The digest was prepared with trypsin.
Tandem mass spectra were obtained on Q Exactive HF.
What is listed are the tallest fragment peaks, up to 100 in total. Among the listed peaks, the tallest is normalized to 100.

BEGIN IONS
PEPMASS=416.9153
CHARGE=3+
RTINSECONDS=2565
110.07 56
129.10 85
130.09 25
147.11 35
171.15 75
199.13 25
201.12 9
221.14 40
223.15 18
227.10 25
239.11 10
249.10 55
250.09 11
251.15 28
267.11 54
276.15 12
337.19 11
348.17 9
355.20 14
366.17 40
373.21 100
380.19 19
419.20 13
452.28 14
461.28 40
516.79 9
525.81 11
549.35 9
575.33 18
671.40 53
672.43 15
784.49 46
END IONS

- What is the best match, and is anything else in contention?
  VVEHLGLKPEK (secure, 99%)

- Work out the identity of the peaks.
  - H immonium, 110.07
- y1-H2O+, 129.10
- y1-NH3+, 130.09
- y1+, 147.11
- a2+, 171.15
- internal PE, 227.10
- internal EH-CO, 239.11
- internal EH-H2O, 249.10
- y4++, 251.15
- internal EH, 267.11
- y2+, 276.15
- internal VEH-H2O, 348.17
- y3-H2O+, 355.20
- internal VEH, 366.17
- y3+, 373.21
- internal EHL, 380.19
- y8-H2O++, 452.28
- y8++, 461.28
- y9-H2O++, 516.79
- y9++, 525.81
- y10++, 575.33
- y6+, 671.40
- y7+, 784.49

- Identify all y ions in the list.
  y1, y2, y3, y4, y6, y7, y8, y9 and y10.

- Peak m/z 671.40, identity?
  m/z 671.40 is due to y6+, that is, the last 6 residues (GLKPEK), charge 1+.

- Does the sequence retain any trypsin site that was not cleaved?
  Missed cleavages: none.

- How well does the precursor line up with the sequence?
  Error in ppm: +0.2 (calculated m/z 416.9152).